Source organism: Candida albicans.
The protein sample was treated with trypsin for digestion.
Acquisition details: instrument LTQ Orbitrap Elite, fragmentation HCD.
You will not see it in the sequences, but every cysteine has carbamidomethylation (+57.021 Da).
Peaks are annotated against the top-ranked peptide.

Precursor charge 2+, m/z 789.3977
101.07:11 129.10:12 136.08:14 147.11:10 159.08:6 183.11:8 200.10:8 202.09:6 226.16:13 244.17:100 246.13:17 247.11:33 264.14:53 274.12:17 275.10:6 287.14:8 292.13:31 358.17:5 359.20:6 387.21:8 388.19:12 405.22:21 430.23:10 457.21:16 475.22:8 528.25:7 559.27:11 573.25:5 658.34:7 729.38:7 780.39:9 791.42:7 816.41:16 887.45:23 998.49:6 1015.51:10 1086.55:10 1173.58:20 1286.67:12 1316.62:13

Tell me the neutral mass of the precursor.
A neutral mass of 1576.781 Da follows from (m/z − 1.00728) × 2.

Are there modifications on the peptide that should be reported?
Modifications to report: none.

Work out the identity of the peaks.
147.11 [y1 +K] | 244.17 [y2 +P] | 359.20 [y3 +D] | 430.23 [y4 +A] | 559.27 [y5 +E] | 658.34 [y6 +V] | 729.38 [y7 +A] | 816.41 [y8 +S] | 887.45 [y9 +A] | 1015.51 [y10 +Q] | 1086.55 [y11 +A] | 1173.58 [y12 +S] | 1286.67 [y13 +L] | 292.13 [b2 +QY] | 405.22 [b3 +L] | 129.10 [y1-H2O] | 226.16 [y2-H2O] | 998.49 [y10-NH3] | 274.12 [b2-H2O] | 387.21 [b3-H2O] | 388.19 [b3-NH3] | 475.22 [b4-NH3] | 1316.62 [b13-H2O] | 101.07 [a1] | 264.14 [a2] | 780.39 [precursor-H2O^2] | 159.08 [SA internal] | 200.10 [AQ internal] | 287.14 [SAQ internal] | 358.17 [SAQA internal] | 136.08 [imm. Y]

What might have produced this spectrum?
QYLSAQASAVEADPK [high, 99%]

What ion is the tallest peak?
m/z 244.17 is identified as y2, representing the last 2 residues (PK), charge 1+.

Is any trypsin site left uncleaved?
It has none.

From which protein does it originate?
Cytochrome b-c1 complex reductase subunit, mitochondrial (COR1, A0A1D8PP59), residues 129 to 143.

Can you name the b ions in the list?
b2 and b3.